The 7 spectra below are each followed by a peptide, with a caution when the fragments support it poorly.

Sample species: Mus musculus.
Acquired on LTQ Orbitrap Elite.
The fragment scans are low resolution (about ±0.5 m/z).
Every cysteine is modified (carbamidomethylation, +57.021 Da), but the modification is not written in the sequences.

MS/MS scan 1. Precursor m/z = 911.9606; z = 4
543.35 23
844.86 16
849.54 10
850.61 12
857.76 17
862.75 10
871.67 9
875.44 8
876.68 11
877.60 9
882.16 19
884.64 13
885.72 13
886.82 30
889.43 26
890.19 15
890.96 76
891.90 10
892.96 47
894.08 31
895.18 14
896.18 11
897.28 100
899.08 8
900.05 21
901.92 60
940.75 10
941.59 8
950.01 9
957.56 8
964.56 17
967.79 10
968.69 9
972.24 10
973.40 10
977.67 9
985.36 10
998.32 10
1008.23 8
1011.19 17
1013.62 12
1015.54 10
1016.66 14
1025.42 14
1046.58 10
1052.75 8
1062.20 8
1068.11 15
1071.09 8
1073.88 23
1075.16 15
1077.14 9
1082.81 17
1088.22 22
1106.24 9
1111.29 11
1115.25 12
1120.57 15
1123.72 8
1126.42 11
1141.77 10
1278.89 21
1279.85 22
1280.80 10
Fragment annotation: none
Proposed peptide: not identified

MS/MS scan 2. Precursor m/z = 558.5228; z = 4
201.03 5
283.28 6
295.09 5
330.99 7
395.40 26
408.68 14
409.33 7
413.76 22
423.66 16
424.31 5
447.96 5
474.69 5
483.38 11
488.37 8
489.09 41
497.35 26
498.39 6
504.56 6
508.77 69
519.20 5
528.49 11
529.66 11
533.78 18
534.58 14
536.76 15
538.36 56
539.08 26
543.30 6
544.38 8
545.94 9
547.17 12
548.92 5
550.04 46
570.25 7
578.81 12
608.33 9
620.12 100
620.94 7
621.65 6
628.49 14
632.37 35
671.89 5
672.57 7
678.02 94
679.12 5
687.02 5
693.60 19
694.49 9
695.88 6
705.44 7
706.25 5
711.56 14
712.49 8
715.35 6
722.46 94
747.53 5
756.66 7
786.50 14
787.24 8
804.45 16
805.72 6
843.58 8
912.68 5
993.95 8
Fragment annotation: none
Proposed peptide: unknown

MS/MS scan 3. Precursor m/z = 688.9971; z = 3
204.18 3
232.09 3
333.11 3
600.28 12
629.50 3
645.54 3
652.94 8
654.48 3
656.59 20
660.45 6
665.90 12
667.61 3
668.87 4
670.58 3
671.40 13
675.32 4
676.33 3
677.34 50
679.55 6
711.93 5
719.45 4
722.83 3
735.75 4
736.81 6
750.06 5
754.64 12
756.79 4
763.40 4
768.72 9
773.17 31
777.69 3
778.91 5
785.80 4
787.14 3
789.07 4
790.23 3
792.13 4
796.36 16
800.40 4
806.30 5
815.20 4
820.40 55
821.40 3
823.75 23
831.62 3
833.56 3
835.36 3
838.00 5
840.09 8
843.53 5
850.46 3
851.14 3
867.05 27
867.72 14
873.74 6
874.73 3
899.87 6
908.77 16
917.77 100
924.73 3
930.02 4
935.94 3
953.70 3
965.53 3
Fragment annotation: none
Proposed peptide: unidentified

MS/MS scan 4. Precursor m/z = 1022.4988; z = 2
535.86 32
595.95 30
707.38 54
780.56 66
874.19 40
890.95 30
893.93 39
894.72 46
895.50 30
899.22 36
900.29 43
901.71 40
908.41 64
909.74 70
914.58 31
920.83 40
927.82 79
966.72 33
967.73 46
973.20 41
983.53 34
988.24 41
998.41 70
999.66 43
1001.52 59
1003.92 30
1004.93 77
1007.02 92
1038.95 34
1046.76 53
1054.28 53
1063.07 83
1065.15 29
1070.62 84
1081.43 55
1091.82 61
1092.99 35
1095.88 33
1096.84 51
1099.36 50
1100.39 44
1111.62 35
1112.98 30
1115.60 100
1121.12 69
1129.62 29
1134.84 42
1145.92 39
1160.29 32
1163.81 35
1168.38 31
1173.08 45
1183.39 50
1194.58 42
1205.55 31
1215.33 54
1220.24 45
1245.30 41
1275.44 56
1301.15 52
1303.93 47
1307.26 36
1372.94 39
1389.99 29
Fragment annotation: none
Proposed peptide: unknown

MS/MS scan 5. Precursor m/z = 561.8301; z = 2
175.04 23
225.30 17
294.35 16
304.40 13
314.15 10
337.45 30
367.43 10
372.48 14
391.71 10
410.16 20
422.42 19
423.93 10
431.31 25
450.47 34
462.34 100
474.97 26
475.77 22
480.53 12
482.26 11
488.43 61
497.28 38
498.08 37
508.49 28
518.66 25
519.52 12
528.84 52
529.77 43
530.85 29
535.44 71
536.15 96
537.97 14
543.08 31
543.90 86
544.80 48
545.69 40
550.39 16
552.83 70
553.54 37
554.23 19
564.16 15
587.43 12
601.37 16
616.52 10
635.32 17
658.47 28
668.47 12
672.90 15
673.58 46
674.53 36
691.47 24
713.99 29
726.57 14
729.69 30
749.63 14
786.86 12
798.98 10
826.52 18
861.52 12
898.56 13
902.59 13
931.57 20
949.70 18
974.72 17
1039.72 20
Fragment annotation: none
Proposed peptide: no confident match

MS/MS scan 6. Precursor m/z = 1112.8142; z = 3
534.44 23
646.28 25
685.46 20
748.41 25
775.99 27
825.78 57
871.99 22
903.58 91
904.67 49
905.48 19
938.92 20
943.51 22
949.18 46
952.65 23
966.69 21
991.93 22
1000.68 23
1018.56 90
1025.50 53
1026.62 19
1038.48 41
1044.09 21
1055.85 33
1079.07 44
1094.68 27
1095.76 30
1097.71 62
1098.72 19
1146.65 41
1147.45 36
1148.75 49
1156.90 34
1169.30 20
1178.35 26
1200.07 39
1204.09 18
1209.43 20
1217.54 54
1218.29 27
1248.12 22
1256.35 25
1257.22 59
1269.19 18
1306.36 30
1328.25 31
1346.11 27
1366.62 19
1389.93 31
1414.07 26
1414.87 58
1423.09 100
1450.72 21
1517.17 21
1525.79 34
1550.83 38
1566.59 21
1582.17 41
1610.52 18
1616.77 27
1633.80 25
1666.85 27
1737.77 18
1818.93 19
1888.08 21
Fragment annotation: none
Proposed peptide: none found

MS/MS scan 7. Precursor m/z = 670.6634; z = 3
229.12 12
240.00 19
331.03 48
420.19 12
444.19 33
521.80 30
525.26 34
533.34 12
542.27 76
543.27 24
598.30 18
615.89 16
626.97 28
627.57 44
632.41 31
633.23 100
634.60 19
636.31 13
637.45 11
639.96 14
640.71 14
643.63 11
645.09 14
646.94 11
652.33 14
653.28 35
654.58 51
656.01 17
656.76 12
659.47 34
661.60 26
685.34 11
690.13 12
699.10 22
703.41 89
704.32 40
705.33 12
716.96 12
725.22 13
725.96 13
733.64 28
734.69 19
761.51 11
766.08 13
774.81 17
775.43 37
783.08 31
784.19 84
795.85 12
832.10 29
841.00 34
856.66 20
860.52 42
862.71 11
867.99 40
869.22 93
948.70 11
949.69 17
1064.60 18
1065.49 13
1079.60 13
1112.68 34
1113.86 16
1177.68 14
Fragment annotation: y7 = 862.71 | y9 +SY = 1112.68 | b5-98 = 653.28 | b7-98^2+ = 444.19 | b10-98^2+ = 633.23 | b11-98^2+ = 690.13 | b13-98^2+ or b12^2+ = 795.85 | y9 iso1 = 1113.86
Proposed peptide: WQRS(+79.97)LM(+15.99)SYKSILVM(+15.99)R 0.70; alternatively WQRSLM(+15.99)S(+79.97)YKSILVM(+15.99)R 0.25
The site of the modification is ambiguous.